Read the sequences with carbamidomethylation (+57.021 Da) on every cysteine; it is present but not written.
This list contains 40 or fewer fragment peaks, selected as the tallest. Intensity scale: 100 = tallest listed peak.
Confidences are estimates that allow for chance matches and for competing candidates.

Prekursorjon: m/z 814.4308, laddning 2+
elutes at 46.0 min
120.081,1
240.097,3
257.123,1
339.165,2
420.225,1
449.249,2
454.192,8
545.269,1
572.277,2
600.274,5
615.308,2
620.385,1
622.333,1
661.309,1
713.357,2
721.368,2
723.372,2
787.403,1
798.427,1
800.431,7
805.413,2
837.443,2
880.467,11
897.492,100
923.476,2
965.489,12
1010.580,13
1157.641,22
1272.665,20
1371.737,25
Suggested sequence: QQVDFIPPAVAWTR
How sure: fairly confident
Close rivals: none
Molecular formula: C76H114N20O20
Calculated monoisotopic mass: 1626.8518 Da
Share of listed intensity explained: 87%
Backbone bonds with an ion: 6 of 13
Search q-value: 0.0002
Interpreted peaks:
- 897.492: y8
- 1371.737: y12
- 1157.641: y10
- 1272.665: y11
- 1010.580: y9
- 880.467: y8-NH3
- 454.192: b4-NH3
- 800.431: y7
- 600.274: b5-H2O
- 240.097: b2-NH3
- 449.249: y8 2+
- 713.357: b6-H2O
- 339.165: b3-NH3
- 257.123: b2
- 622.333: int(PPAVAW)
- 120.081: immonium F

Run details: The sample was sourced from Polytomella sp. SAG 198.80. Recorded for this sample: strain: SAG 198.80; material: cells; medium: HBP medium with butyrate (1 gC/L); time: exponential growth phase. For digestion, trypsin was used. Spectra from Q Exactive HF.